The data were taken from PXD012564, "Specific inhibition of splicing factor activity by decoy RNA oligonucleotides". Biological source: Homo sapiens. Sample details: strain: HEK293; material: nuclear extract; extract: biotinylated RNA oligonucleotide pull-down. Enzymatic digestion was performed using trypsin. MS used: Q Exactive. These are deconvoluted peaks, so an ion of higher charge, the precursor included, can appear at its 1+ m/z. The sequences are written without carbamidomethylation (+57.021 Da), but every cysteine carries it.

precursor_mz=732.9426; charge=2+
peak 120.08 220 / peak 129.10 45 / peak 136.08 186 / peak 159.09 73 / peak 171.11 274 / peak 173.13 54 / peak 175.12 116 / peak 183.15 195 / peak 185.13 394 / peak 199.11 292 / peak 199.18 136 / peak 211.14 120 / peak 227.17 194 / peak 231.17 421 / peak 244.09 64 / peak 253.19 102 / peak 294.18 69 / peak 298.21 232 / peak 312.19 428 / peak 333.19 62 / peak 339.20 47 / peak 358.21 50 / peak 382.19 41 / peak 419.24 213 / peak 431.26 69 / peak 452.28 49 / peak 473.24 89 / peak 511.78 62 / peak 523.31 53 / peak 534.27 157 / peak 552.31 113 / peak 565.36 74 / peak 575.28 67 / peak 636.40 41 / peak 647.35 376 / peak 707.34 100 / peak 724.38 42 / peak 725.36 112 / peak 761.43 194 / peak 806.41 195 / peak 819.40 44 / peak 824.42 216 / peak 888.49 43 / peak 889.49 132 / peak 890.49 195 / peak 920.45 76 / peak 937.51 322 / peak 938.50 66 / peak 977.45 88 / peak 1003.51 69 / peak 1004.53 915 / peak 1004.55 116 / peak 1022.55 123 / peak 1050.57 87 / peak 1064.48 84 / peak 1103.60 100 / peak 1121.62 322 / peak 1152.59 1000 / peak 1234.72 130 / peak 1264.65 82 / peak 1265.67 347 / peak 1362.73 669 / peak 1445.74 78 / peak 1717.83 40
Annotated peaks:
mz,ion
185.13,b2
231.17,y2
298.21,b3
452.28,b5
565.36,b6
636.40,b7
1004.55,b12-H2O
1022.55,b12
1103.60,b13-H2O
1121.62,b13
1234.72,b14
Peptide call: IAIPGLAGAGNSVLLV, 99%
Modified residues: none
Elemental formula: C67H117N17O19
Monoisotopic mass: 1463.8712 Da
Precursor mass error: -0.4 ppm
Intensity explained: 18%
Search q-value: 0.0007
Observed mass: 1463.871 Da
Cleavage: one end was not made by the enzyme
Residues the ladder does not order: I1-A2, P4-G5, G8-S12, L15-V16